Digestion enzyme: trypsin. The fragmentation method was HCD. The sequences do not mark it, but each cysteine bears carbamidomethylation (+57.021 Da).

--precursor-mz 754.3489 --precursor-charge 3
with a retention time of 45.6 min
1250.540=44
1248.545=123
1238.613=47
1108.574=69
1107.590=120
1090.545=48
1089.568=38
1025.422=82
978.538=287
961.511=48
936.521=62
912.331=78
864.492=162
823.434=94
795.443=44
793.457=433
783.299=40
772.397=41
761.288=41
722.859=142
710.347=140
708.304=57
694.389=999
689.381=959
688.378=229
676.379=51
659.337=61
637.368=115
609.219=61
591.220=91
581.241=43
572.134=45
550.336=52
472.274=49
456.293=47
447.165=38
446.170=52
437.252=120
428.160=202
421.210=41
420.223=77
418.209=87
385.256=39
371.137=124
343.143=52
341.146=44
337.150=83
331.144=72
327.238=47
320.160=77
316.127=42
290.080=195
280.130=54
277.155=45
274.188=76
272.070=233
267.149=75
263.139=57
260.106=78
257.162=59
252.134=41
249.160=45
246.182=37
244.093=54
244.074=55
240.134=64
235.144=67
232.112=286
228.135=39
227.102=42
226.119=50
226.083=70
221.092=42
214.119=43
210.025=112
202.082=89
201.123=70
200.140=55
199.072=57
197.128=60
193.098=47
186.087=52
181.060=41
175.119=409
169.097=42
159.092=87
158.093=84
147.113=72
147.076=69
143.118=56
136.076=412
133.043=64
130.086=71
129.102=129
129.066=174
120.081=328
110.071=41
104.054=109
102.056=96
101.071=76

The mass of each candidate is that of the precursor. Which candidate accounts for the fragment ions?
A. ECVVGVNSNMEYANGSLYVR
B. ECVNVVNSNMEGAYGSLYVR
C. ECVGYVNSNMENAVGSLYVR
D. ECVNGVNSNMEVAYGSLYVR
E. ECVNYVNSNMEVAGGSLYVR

Option C.

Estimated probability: 99%
Assignments: y1 at 175.119; y2 at 274.188; y3 at 437.252; y4 at 550.336; y5 at 637.368; y6 at 694.389; y7 at 793.457; y8 at 864.492; y9 at 978.538; y10 at 1107.590; y11 at 1238.613; b2 at 290.080; b4 at 446.170; b6 at 708.304; y1-NH3 at 158.093; y2-NH3 at 257.162; y3-NH3 at 420.223; y6-H2O at 676.379; y9-NH3 at 961.511; y10-H2O at 1089.568; y10-NH3 at 1090.545; b2-H2O at 272.070; b3-H2O at 371.137; b4-H2O at 428.160; b5-H2O at 591.220; a1 at 102.056; internal NA at 186.087; internal GY-CO at 193.098; internal SL at 201.123; internal NS at 202.082; internal VN at 214.119; internal GY at 221.092; internal EN-H2O at 226.083; internal AVG at 228.135; internal CV-CO at 232.112; internal YV-CO at 235.144; internal EN at 244.093; internal LY-CO at 249.160; internal CV at 260.106; internal YV at 263.139; internal LY at 277.155; internal NSN at 316.127; internal VGY at 320.160; internal GSLY at 421.210; internal NSNM at 447.165; Imm-M at 104.054; Imm-C(cam) at 133.043; Imm-Y at 136.076